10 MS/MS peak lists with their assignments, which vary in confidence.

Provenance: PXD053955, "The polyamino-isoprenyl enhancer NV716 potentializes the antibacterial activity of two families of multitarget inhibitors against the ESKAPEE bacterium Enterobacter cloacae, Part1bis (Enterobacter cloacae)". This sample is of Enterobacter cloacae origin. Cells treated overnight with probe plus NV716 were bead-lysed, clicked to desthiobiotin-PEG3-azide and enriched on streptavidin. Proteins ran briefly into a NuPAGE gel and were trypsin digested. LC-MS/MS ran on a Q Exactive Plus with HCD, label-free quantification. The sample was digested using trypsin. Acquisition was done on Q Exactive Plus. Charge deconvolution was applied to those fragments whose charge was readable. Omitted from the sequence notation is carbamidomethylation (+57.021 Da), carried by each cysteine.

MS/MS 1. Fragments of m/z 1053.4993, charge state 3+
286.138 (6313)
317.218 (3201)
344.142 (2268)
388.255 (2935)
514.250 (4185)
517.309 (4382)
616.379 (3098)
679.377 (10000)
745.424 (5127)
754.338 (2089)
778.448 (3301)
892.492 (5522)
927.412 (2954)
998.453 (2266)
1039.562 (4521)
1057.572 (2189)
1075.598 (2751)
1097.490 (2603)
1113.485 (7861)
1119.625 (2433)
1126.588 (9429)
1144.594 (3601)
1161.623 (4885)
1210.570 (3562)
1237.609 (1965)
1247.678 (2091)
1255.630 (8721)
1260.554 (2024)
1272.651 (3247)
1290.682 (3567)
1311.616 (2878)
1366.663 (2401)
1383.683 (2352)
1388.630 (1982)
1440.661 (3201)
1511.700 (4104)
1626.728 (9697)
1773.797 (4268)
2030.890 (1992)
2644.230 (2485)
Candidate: VADLDPAYHDLTEADFQESFNVGSFAIGK picked at isotope +2
Posterior probability: 0.99
Fragment ions: 286.138 is b3 | 317.218 is y3 | 344.142 is internal DLD | 388.255 is y4 | 514.250 is b5 | 679.377 is y7 | 778.448 is y8 | 892.492 is y9 | 1039.562 is y10 | 1097.490 is b10 | 1126.588 is y11 | 1210.570 is b11 | 1237.609 is y12-18 | 1255.630 is y12 | 1311.616 is b12 | 1366.663 is y13-17 | 1383.683 is y13 | 1440.661 is b13 | 1511.700 is b14 | 1626.728 is b15 | 1773.797 is b16 | 2030.890 is b18

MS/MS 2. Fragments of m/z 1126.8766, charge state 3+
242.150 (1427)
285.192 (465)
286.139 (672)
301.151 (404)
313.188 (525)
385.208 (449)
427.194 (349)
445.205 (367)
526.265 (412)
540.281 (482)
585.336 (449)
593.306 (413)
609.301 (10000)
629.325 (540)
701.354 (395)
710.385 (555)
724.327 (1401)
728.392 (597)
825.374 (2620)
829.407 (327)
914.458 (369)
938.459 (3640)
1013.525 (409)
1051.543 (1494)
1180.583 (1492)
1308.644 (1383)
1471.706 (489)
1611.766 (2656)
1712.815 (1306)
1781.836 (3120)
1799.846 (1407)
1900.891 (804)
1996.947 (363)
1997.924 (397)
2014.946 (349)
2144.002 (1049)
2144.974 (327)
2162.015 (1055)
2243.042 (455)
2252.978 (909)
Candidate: unknown

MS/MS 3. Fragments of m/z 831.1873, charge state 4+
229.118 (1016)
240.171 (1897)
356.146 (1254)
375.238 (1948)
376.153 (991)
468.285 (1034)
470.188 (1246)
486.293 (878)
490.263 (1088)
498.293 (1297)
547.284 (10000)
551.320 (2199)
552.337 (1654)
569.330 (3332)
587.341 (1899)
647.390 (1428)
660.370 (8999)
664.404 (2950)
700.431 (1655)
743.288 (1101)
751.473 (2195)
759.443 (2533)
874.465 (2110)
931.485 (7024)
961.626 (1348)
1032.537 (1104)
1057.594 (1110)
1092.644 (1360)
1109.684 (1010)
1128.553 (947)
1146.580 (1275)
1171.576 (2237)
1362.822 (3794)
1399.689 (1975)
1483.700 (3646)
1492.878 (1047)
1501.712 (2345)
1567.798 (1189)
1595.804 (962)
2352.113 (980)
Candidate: AKPVLLEPIMK[+43.0058]VEVETPEENTGDVIGDLSR
Posterior probability: 0.40
Fragment ions: 229.118 is internal VE | 356.146 is internal PEE | 375.238 is y3 | 470.188 is internal PEEN | 490.263 is y4 | 547.284 is y5 | 552.337 is internal PVLLE | 660.370 is y6 | 751.473 is b7 | 759.443 is y7 | 874.465 is y8 | 931.485 is y9 | 1032.537 is y10 | 1092.644 is b10 | 1146.580 is y11 | 1362.822 is b12 | 1483.700 is y14-18 | 1501.712 is y14

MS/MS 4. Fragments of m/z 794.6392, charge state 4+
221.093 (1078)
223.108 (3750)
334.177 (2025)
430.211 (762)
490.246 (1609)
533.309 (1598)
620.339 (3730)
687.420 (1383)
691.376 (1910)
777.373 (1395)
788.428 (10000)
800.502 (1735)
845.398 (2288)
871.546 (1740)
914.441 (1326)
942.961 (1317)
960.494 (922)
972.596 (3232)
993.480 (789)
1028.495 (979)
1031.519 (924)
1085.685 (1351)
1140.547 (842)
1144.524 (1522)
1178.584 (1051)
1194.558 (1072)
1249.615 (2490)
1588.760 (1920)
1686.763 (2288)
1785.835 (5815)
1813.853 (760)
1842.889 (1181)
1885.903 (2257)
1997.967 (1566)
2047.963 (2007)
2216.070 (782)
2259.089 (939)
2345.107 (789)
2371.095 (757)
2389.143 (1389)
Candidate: SYGK[+43.0058]IHLFMGGVGNDGHIAFNEPASSLASR
Posterior probability: 0.30
Fragment ions: 221.093 is internal YG | 223.108 is a2 | 533.309 is y5 | 620.339 is y6 | 691.376 is y7 | 788.428 is y8 | 1028.495 is y21^2 | 1031.519 is y10 | 1178.584 is y11 | 1194.558 is b22^2 | 1249.615 is y12 | 1785.835 is y17 | 1813.853 is b17 | 1842.889 is y18 | 1997.967 is b19 | 2259.089 is b21 | 2371.095 is b22-17

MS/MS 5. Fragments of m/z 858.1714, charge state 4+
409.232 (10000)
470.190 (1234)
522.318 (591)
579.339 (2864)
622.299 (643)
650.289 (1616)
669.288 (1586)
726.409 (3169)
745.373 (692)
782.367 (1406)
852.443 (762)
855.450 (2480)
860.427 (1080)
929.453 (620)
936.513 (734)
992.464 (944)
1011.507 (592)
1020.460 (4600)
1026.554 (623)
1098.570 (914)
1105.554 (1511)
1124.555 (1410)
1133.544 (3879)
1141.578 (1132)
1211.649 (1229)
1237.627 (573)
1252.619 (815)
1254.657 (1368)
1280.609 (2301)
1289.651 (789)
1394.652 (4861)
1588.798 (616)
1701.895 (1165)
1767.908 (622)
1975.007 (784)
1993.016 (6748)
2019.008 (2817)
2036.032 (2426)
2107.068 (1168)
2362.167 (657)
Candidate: SPVNDHPLCLFNPQEDAQILDK[+43.0058]EFGIPHR
Posterior probability: 0.90
Protein: Serine/threonine kinase YeaG (yeaG, A0A7H8ULF3)
Fragment ions: 409.232 is y3 | 470.190 is internal PQED | 522.318 is y4 | 579.339 is y5 | 622.299 is a6 | 650.289 is b6 | 669.288 is internal PQEDAQ | 726.409 is y6 | 745.373 is internal PLCLFN | 855.450 is y7 | 860.427 is b8 | 992.464 is a9 | 1011.507 is y25^3 | 1020.460 is b9 | 1026.554 is y8 | 1105.554 is a10 | 1124.555 is y9-17 | 1133.544 is b10 | 1141.578 is y9 | 1237.627 is y10-17 | 1252.619 is a11 | 1254.657 is y10 | 1280.609 is b11 | 1394.652 is b12 | 2019.008 is y17-17 | 2036.032 is y17

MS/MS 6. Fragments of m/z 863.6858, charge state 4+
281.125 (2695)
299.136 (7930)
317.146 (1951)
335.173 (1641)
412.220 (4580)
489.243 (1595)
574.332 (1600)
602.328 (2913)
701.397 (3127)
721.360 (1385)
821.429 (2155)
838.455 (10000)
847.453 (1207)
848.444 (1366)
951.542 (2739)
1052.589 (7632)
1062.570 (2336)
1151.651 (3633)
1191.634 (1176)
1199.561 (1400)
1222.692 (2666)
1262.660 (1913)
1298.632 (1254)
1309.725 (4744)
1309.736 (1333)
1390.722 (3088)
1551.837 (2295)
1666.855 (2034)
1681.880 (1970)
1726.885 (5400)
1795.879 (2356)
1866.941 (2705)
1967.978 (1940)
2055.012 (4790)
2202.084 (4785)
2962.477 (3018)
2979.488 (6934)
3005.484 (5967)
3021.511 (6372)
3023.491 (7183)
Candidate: NTTIPTK[+43.0058]HSQVFSTAEDNQSAVTIHVIQGER
Posterior probability: 0.40
Could also be: NTTIPTK[+43.0058]HSQVFSTAEDNQSAVTIHVLQGER (0.40)
The sequence fits with Ile and with Leu.
Fragment ions for the leading candidate: 299.136 is b3-18 | 317.146 is b3 | 412.220 is b4-18 | 489.243 is y4 | 602.328 is y5 | 701.397 is y6 | 821.429 is y7-17 | 838.455 is y7 | 951.542 is y8 | 1052.589 is y9 | 1151.651 is y10 | 1222.692 is y11 | 1298.632 is b24-18^2 | 1309.725 is y12 | 1551.837 is y14 | 1666.855 is y15 | 1866.941 is y17 | 1967.978 is y18 | 2055.012 is y19 | 2202.084 is y20 | 3005.484 is y27-17

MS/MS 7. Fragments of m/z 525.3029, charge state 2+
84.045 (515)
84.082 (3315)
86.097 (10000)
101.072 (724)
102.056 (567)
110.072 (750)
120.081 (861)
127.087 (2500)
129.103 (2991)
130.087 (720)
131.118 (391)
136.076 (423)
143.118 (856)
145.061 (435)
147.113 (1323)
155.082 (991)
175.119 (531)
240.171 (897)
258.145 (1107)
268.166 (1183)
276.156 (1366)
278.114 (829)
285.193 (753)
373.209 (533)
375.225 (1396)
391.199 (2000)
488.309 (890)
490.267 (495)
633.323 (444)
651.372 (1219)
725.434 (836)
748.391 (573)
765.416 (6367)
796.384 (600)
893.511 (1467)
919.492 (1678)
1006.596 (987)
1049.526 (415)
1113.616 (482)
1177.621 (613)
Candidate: LK[+43.0058]NYLVEK
Posterior probability: 0.80
Could also be: [+43.0058]-LKNYLVEK (0.10)
Too few site-determining ions to place the modification firmly.
Fragment ions for the leading candidate: 84.045 is imm(E-18) | 84.082 is imm(K-17) | 86.097 is imm(L/I) | 102.056 is imm(E) | 129.103 is y1-18 | 130.087 is y1-17 | 136.076 is imm(Y) | 147.113 is y1 | 258.145 is y2-18 | 268.166 is b2-17 | 276.156 is y2 | 278.114 is internal NY | 285.193 is b2 | 375.225 is y3 | 391.199 is internal NYL | 488.309 is y4 | 490.267 is internal NYLV | 651.372 is y5 | 748.391 is y6-17 | 765.416 is y6 | 919.492 is y7-17

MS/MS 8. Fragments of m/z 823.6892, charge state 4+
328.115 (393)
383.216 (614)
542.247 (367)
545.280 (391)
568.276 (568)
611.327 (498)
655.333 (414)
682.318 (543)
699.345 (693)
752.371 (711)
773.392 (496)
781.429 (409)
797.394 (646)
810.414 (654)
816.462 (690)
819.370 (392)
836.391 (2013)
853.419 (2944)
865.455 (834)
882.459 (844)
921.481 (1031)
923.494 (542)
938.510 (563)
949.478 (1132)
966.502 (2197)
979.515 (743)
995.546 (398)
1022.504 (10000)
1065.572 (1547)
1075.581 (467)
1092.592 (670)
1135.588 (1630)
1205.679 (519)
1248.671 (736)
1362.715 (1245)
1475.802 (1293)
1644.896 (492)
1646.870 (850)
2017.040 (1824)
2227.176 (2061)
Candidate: TSHEINK[+43.0058]IVPLPDDTLLNLLPQADIDAHR
Posterior probability: 0.45
Could also be: TSHEINK[+43.0058]IVPLPDDTILNLLPQADIDAHR (0.45)
The sequence fits with Ile and with Leu.
Fragment ions for the leading candidate: 328.115 is internal PDD | 383.216 is y3 | 542.247 is internal PDDTL | 568.276 is b5 | 611.327 is y5 | 655.333 is internal PDDTLL | 682.318 is b6 | 797.394 is y7 | 836.391 is b7-17 | 853.419 is b7 | 938.510 is a8 | 949.478 is b8-17 | 966.502 is b8 | 1022.504 is y9 | 1065.572 is b9 | 1135.588 is y10 | 1248.671 is y11 | 1362.715 is y12 | 1475.802 is y13 | 2017.040 is y18 | 2227.176 is y20

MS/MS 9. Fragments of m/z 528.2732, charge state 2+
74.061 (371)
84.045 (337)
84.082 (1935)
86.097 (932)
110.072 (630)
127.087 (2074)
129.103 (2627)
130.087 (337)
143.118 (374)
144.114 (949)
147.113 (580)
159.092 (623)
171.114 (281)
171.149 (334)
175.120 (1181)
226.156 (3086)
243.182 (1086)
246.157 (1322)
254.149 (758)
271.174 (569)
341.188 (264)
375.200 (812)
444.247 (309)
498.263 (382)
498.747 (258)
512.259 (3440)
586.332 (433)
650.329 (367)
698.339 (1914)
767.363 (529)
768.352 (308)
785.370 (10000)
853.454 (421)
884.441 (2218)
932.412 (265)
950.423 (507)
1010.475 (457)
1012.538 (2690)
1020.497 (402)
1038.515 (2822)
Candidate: K[+43.0058]VSWHEAR
Posterior probability: 0.65
Could also be: [+43.0058]-KVSWHEAR (0.25)
Too few site-determining ions to place the modification firmly.
Fragment ions for the leading candidate: 84.045 is imm(E-18) | 110.072 is imm(H) | 144.114 is a1 | 159.092 is imm(W) | 175.120 is y1 | 243.182 is a2 | 246.157 is y2 | 254.149 is b2-17 | 271.174 is b2 | 375.200 is y3 | 512.259 is y4 | 698.339 is y5 | 767.363 is y6-18 | 768.352 is y6-17 | 785.370 is y6 | 884.441 is y7

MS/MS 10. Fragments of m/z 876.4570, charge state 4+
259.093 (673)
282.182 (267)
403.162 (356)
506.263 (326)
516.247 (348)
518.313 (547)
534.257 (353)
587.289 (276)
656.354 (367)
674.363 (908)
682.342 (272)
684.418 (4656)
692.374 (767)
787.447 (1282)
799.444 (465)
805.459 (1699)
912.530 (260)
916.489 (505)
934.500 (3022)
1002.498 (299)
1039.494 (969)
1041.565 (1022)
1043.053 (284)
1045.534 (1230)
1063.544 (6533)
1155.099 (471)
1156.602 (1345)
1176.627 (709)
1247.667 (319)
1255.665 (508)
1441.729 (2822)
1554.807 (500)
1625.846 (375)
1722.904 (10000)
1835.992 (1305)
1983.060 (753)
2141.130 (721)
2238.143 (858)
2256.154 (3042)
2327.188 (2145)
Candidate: HPLAVSSLEELAN[+0.9840]GTFLPAIGEVDELDPQGVKR
Posterior probability: 0.90
Protein: 2-oxoglutarate dehydrogenase E1 component (sucA, A0A7H8UJN6)
Fragment ions: 259.093 is internal EE | 282.182 is internal PLA | 518.313 is b5 | 674.363 is b7-18 | 684.418 is y6 | 692.374 is b7 | 787.447 is b8-18 | 799.444 is y7 | 805.459 is b8 | 912.530 is y8 | 916.489 is b9-18 | 934.500 is b9 | 1041.565 is y9 | 1045.534 is b10-18 | 1063.544 is b10 | 1155.099 is y22-18^2 | 1156.602 is y10 | 1176.627 is b11 | 1247.667 is b12 | 1255.665 is y11 | 1441.729 is y13 | 1554.807 is y14 | 1625.846 is y15 | 1722.904 is y16 | 1835.992 is y17 | 1983.060 is y18 | 2141.130 is y20 | 2238.143 is y21-18 | 2256.154 is y21 | 2327.188 is y22